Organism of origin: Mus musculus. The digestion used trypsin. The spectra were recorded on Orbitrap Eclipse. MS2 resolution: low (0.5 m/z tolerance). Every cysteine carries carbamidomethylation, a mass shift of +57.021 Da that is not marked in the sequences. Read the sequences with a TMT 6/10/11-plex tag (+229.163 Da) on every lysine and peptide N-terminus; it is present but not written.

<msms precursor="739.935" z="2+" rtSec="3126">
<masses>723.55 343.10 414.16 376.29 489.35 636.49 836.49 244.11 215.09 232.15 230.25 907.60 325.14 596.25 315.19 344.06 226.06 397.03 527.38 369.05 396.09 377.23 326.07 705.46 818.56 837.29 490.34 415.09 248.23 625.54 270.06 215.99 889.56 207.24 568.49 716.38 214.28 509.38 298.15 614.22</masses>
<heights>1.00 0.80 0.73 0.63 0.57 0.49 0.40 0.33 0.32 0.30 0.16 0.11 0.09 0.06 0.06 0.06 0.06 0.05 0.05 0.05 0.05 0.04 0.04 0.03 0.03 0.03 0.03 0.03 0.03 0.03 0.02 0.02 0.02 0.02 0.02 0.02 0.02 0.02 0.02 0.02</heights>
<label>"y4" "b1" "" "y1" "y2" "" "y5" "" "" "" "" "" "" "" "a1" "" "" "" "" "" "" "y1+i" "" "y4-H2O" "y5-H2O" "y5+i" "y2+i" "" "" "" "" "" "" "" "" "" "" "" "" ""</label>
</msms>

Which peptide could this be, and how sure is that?
  LGNELM[+15.9949]SLK (probable)

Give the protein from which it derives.
Cilia- and flagella-associated protein 58 (Cfap58, B2RW38), residues 815 to 823.

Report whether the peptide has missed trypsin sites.
No missed cleavages.

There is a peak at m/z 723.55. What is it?
m/z 723.55 represents y4, namely the last 4 residues (MSLK), charge 1+.